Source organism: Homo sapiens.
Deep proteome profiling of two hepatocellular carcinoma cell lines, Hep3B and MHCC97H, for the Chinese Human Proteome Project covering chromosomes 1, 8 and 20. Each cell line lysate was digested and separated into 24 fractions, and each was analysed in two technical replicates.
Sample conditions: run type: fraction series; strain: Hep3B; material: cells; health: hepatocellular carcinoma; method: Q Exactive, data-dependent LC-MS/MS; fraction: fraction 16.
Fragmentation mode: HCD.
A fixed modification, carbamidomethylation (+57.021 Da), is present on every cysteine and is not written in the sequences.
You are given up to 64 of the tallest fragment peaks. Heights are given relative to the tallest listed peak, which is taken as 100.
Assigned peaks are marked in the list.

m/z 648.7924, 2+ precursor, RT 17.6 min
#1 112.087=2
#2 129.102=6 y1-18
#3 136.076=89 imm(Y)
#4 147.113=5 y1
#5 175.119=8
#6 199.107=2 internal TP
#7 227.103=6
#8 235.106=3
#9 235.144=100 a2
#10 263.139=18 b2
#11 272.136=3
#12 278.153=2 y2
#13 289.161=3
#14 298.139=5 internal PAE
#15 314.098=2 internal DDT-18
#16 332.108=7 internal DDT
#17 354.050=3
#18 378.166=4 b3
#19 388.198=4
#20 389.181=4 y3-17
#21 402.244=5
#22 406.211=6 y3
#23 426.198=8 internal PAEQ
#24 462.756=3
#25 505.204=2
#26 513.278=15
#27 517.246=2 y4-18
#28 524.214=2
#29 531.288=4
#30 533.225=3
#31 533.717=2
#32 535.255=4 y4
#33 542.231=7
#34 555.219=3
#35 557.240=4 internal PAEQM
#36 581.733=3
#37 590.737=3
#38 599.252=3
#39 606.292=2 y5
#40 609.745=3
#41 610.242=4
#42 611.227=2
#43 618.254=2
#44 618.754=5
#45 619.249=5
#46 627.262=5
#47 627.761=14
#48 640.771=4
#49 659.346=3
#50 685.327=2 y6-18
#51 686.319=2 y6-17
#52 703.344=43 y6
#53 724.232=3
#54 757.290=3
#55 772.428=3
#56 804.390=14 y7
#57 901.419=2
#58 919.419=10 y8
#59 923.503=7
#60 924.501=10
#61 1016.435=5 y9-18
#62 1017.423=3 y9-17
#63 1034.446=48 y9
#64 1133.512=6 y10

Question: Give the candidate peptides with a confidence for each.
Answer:
1) YVDDTPAEQMK (very high)

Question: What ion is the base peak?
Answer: m/z: 235.144 | Ion: a2 | Description: the first 2 residues (YV), charge 1+, minus CO

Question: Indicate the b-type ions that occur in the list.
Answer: b2 and b3.